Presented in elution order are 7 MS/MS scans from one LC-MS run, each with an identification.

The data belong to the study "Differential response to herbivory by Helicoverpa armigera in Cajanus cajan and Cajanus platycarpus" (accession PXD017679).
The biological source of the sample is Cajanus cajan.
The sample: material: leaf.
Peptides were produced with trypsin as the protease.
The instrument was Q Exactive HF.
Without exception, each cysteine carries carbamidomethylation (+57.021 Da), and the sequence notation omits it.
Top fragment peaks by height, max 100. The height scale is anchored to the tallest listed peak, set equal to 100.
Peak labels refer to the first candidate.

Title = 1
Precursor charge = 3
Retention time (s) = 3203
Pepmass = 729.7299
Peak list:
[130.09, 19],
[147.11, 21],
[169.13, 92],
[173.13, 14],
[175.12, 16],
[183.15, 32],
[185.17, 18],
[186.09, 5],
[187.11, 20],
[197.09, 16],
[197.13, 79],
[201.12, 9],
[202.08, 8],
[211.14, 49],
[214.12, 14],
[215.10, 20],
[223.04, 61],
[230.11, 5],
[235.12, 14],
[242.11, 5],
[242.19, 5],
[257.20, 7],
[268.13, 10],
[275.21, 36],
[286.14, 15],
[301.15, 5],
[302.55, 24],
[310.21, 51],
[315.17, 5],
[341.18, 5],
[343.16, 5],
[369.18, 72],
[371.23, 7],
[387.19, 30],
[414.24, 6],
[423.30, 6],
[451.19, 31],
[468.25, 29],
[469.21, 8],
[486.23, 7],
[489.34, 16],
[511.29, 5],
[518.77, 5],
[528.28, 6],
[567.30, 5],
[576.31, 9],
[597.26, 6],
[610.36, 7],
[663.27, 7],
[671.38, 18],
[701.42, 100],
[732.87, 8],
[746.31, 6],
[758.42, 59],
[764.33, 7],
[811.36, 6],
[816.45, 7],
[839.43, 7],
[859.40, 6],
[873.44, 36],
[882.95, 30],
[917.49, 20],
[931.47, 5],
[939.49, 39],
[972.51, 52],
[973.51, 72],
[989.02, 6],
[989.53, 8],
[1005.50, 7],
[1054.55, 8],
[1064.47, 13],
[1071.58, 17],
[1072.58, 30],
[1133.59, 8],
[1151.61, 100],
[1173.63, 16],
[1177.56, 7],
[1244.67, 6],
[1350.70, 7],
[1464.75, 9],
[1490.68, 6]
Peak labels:
* 147.11 = y1
* 275.21 = y2
* 489.34 = y4
* 701.42 = y6
* 816.45 = y7
* 917.49 = y8
* 1054.55 = y9
* 1151.61 = y10
* 576.31 = y10 2+
* 1350.70 = y12
* 1464.75 = y13
* 732.87 = y13 2+
* 839.43 = y15 2+
* 882.95 = y16 2+
* 939.49 = y17 2+
* 989.02 = y18 2+
* 211.14 = b2
* 310.21 = b3
* 423.30 = b4
* 130.09 = y1-NH3
* 257.20 = y2-H2O
* 518.77 = y9-H2O 2+
* 1133.59 = y10-H2O
* 567.30 = y10-H2O 2+
* 183.15 = a2
* 301.15 = SNV internal
* 315.17 = ISN internal
* 414.24 = VISN internal
* 451.19 = PHTD internal
* 511.29 = PVISN internal
* 610.36 = PVISNV internal
* 663.27 = PHTDPD internal
* 989.53 = y18 2+ M+1
Best hit: IPVISNVNAQPHTDPDTIKK - 0.99
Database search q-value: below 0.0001
Order taken from the database: I1-P2, N6-V7, A9-Q10, P15-D16, T17-I18

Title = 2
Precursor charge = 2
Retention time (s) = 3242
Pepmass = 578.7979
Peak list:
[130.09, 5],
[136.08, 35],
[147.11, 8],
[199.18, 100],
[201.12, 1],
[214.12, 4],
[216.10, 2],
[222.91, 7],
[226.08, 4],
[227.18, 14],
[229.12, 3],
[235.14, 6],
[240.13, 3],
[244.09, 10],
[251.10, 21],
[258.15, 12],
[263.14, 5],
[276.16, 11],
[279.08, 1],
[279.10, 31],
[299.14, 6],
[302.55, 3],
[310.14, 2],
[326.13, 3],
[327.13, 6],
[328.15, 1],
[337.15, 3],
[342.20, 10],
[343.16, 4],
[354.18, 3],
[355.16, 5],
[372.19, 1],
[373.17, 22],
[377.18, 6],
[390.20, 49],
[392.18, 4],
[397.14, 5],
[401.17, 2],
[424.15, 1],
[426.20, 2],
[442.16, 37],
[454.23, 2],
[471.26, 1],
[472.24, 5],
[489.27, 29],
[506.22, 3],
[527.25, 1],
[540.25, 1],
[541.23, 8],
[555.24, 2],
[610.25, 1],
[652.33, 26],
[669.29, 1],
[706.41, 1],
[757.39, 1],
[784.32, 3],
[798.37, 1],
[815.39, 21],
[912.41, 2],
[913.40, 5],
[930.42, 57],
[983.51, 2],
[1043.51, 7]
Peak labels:
* 147.11 = y1
* 276.16 = y2
* 390.20 = y3
* 489.27 = y4
* 652.33 = y5
* 815.39 = y6
* 930.42 = y7
* 1043.51 = y8
* 227.18 = b2
* 342.20 = b3
* 130.09 = y1-NH3
* 258.15 = y2-H2O
* 372.19 = y3-H2O
* 373.17 = y3-NH3
* 471.26 = y4-H2O
* 472.24 = y4-NH3
* 798.37 = y6-NH3
* 912.41 = y7-H2O
* 913.40 = y7-NH3
* 199.18 = a2
* 201.12 = ID-CO internal
* 214.12 = VN internal
* 216.10 = NE-CO internal
* 226.08 = NE-H2O internal
* 229.12 = ID internal
* 235.14 = YV-CO internal
* 244.09 = NE internal
* 251.10 = DY-CO internal
* 263.14 = YV internal
* 279.10 = DY internal
* 299.14 = YY-CO internal
* 327.13 = YY internal
* 343.16 = VNE internal
* 377.18 = YVN internal
* 392.18 = IDY internal
* 426.20 = YYV internal
* 442.16 = DYY internal
* 506.22 = YVNE internal
* 540.25 = YYVN internal
* 541.23 = DYYV internal
* 555.24 = IDYY internal
* 136.08 = imm. Y
Best hit: LIDYYVNEK - 0.99
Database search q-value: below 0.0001
Order taken from the database: none

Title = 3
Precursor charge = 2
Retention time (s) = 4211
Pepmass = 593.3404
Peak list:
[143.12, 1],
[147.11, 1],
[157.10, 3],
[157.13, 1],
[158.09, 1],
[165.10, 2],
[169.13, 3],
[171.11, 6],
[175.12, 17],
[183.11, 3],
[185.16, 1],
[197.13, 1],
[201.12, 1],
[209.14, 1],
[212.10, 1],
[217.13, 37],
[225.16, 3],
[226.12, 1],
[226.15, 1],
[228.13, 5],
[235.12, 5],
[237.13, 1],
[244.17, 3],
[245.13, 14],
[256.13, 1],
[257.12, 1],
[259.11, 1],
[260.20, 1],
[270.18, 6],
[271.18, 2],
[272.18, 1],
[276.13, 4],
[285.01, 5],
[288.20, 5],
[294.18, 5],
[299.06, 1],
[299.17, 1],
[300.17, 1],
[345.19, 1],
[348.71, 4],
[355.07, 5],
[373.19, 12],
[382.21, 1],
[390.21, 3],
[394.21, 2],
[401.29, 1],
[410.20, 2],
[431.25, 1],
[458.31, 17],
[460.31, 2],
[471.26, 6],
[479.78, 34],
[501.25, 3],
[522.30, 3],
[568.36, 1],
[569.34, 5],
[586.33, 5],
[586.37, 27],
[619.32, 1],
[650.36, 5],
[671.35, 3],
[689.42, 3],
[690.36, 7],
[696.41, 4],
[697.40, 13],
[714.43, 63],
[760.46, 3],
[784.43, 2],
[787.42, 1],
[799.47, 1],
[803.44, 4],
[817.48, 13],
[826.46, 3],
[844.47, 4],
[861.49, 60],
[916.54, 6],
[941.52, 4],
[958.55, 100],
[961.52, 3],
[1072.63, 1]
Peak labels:
* 175.12 = y1
* 288.20 = y2
* 401.29 = y3
* 458.31 = y4
* 586.37 = y5
* 714.43 = y6
* 861.49 = y7
* 431.25 = y7 2+
* 958.55 = y8
* 479.78 = y8 2+
* 228.13 = b3
* 158.09 = y1-NH3
* 271.18 = y2-NH3
* 569.34 = y5-NH3
* 697.40 = y6-NH3
* 844.47 = y7-NH3
* 941.52 = y8-NH3
* 471.26 = y8-NH3 2+
* 143.12 = GL-CO internal
* 157.10 = GV internal
* 169.13 = VP-CO internal
* 171.11 = GL internal
* 197.13 = VP internal
* 217.13 = PF-CO internal
* 245.13 = PF internal
* 257.12 = QQ internal
* 276.13 = FQ internal
* 299.17 = QGL internal
* 373.19 = PFQ internal
* 501.25 = PFQQ internal
* 671.35 = PFQQGL internal
Best hit: AGVPFQQGLIR - 0.99
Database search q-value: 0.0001
Order taken from the database: A1-V3

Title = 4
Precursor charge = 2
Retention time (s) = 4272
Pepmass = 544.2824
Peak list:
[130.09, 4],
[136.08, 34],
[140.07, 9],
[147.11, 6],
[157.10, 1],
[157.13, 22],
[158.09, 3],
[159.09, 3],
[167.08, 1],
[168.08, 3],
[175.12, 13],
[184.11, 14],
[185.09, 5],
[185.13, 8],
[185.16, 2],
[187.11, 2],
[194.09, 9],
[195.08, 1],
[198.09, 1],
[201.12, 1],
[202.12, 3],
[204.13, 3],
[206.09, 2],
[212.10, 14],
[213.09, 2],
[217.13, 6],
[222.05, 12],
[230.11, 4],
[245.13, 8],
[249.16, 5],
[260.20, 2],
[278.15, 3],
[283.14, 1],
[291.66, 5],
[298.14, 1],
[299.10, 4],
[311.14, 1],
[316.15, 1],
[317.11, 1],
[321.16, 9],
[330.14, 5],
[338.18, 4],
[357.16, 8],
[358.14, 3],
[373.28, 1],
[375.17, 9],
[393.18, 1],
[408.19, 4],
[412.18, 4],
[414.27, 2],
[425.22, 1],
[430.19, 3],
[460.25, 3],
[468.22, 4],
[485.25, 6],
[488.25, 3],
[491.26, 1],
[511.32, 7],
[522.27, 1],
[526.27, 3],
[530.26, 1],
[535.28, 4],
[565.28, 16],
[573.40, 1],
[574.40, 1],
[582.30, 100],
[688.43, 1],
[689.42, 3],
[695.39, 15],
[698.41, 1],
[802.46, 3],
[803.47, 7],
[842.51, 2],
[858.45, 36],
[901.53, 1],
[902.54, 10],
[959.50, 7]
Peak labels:
* 175.12 = y1
* 338.18 = y2
* 485.25 = y3
* 582.30 = y4
* 291.66 = y4 2+
* 695.39 = y5
* 858.45 = y6
* 959.50 = y7
* 230.11 = b2
* 393.18 = b3
* 158.09 = y1-NH3
* 321.16 = y2-NH3
* 468.22 = y3-NH3
* 565.28 = y4-NH3
* 283.14 = y4-NH3 2+
* 212.10 = b2-H2O
* 213.09 = b2-NH3
* 375.17 = b3-H2O
* 488.25 = b4-H2O
* 202.12 = a2
* 535.28 = parent-H2O 2+
* 217.13 = PF-CO internal
* 245.13 = PF internal
* 311.14 = FY internal
* 408.19 = PFY internal
* 136.08 = imm. Y
Best hit: QTYIPFYR - 0.99
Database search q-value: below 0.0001
Order taken from the database: none

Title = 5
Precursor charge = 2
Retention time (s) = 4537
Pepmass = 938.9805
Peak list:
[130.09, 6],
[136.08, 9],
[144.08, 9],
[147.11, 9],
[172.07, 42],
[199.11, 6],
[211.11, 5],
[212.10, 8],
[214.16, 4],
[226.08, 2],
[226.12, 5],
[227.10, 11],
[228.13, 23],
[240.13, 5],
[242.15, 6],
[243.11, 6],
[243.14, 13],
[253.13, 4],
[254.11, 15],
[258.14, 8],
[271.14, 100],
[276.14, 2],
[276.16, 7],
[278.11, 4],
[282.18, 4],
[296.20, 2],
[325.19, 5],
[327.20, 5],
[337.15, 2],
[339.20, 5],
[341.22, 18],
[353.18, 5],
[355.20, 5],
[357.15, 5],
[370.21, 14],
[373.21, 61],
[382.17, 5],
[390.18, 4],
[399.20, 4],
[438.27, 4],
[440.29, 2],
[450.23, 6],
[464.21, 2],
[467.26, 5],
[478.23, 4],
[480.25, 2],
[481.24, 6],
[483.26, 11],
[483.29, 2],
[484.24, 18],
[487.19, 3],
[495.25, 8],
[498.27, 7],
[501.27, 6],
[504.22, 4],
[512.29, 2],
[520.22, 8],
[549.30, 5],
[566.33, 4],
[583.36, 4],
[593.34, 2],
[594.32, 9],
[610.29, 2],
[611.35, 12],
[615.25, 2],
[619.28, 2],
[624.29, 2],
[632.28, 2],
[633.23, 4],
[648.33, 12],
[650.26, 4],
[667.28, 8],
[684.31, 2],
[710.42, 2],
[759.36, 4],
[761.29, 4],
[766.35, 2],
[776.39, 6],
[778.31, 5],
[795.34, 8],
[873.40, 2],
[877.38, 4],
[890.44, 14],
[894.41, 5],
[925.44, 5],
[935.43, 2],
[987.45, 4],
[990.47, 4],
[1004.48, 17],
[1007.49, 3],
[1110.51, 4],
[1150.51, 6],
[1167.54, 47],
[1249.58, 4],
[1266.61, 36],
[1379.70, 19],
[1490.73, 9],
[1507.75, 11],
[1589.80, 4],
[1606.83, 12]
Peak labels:
* 147.11 = y1
* 276.16 = y2
* 373.21 = y3
* 501.27 = y4
* 648.33 = y5
* 776.39 = y6
* 890.44 = y7
* 1004.48 = y8
* 1167.54 = y9
* 1266.61 = y10
* 1379.70 = y11
* 1507.75 = y12
* 1606.83 = y13
* 172.07 = b2
* 271.14 = b3
* 370.21 = b4
* 498.27 = b5
* 611.35 = b6
* 710.42 = b7
* 130.09 = y1-NH3
* 258.14 = y2-H2O
* 355.20 = y3-H2O
* 483.26 = y4-H2O
* 484.24 = y4-NH3
* 759.36 = y6-NH3
* 873.40 = y7-NH3
* 987.45 = y8-NH3
* 1150.51 = y9-NH3
* 1249.58 = y10-NH3
* 1490.73 = y12-NH3
* 1589.80 = y13-NH3
* 253.13 = b3-H2O
* 254.11 = b3-NH3
* 353.18 = b4-NH3
* 480.25 = b5-H2O
* 481.24 = b5-NH3
* 593.34 = b6-H2O
* 594.32 = b6-NH3
* 144.08 = a2
* 243.14 = a3
* 583.36 = a6
* 199.11 = PE-CO internal
* 214.16 = QL-CO internal
* 226.12 = QP internal
* 227.10 = PE internal
* 228.13 = VQ internal
* 242.15 = QL internal
* 243.11 = NQ internal
* 276.14 = QF internal
* 278.11 = YN internal
* 327.20 = VVQ internal
* 341.22 = VQL internal
* 357.15 = NNQ internal
* 390.18 = NQF internal
* 440.29 = VVQL internal
* 504.22 = NNQF internal
* 520.22 = YNNQ internal
* 136.08 = imm. Y
Best hit: NGVVQLVYNNQFQPEK - 0.99
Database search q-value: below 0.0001
Order taken from the database: N1-G2

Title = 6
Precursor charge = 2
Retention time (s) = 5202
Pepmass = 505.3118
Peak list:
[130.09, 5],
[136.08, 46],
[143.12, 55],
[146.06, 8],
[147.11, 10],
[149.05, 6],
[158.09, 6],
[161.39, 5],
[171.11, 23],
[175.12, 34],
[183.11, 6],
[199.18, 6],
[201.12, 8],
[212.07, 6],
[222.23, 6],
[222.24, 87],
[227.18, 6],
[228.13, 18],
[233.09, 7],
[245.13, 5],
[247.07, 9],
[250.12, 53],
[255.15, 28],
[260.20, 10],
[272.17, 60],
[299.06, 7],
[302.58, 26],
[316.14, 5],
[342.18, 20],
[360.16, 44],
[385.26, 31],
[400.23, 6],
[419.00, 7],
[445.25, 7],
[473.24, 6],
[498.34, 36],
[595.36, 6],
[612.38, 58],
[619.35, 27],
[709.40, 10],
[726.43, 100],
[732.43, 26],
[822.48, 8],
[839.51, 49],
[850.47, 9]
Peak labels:
* 175.12 = y1
* 272.17 = y2
* 385.26 = y3
* 498.34 = y4
* 612.38 = y5
* 726.43 = y6
* 839.51 = y7
* 171.11 = b2
* 158.09 = y1-NH3
* 255.15 = y2-NH3
* 595.36 = y5-NH3
* 709.40 = y6-NH3
* 822.48 = y7-NH3
* 143.12 = a2
* 199.18 = IL-CO internal
* 227.18 = IL internal
* 228.13 = LN internal
* 342.18 = LNN internal
Best hit: GILNNLLPR - 0.99
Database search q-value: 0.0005
Order taken from the database: G1-I2

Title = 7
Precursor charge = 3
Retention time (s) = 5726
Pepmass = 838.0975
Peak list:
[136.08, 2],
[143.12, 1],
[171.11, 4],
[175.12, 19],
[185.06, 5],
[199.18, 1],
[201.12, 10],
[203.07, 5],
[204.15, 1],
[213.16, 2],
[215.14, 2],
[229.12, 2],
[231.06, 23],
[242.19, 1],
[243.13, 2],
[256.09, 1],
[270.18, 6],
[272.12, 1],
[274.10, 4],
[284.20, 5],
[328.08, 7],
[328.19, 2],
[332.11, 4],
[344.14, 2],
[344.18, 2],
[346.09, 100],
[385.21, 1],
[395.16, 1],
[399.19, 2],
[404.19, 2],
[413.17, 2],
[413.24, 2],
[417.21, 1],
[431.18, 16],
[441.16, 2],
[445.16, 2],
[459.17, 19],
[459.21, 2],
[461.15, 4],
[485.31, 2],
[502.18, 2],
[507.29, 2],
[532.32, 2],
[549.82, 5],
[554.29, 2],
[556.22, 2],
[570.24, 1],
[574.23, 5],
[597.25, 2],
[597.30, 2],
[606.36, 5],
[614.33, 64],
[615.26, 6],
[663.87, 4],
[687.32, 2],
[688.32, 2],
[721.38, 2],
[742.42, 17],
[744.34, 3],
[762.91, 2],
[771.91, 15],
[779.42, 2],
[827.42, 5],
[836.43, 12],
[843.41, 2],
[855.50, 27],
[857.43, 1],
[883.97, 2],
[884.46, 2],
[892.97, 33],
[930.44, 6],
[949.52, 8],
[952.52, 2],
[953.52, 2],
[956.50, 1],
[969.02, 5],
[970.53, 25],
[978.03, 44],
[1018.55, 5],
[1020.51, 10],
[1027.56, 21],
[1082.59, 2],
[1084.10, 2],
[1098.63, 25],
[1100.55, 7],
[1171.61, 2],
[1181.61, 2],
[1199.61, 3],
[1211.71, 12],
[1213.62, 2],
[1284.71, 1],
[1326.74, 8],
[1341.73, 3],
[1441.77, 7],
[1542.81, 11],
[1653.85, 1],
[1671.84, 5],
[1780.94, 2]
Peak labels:
* 175.12 = y1
* 404.19 = y3
* 614.33 = y5
* 742.42 = y6
* 855.50 = y7
* 970.53 = y8
* 1098.63 = y9
* 549.82 = y9 2+
* 1211.71 = y10
* 606.36 = y10 2+
* 1326.74 = y11
* 663.87 = y11 2+
* 1441.77 = y12
* 721.38 = y12 2+
* 1542.81 = y13
* 771.91 = y13 2+
* 1671.84 = y14
* 836.43 = y14 2+
* 892.97 = y15 2+
* 949.52 = y16 2+
* 978.03 = y17 2+
* 1027.56 = y18 2+
* 1084.10 = y19 2+
* 231.06 = b2
* 346.09 = b3
* 459.17 = b4
* 615.26 = b6
* 597.30 = y5-NH3
* 952.52 = y8-H2O
* 762.91 = y13-H2O 2+
* 1653.85 = y14-H2O
* 827.42 = y14-H2O 2+
* 883.97 = y15-H2O 2+
* 884.46 = y15-NH3 2+
* 969.02 = y17-H2O 2+
* 1018.55 = y18-H2O 2+
* 328.08 = b3-H2O
* 441.16 = b4-H2O
* 597.25 = b6-H2O
* 203.07 = a2
* 431.18 = a4
* 143.12 = GI-CO internal
* 171.11 = GI internal
* 201.12 = DI-CO internal
* 213.16 = IV internal
* 215.14 = LE-CO internal
* 229.12 = DI internal
* 242.19 = IK internal
* 243.13 = LE internal
* 270.18 = IVG internal
* 284.20 = GIL internal
* 328.19 = DIV internal
* 332.11 = TDD internal
* 344.14 = DDI internal
* 344.18 = LET internal
* 385.21 = DIVG internal
* 413.24 = GILE internal
* 459.21 = LETD internal
* 461.15 = ETDD internal
* 485.31 = KDLK internal
Best hit: DDDIVGILETDDIKDLKPLNDR - 0.99
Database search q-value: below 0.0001
Order taken from the database: P18-L19, N20-D21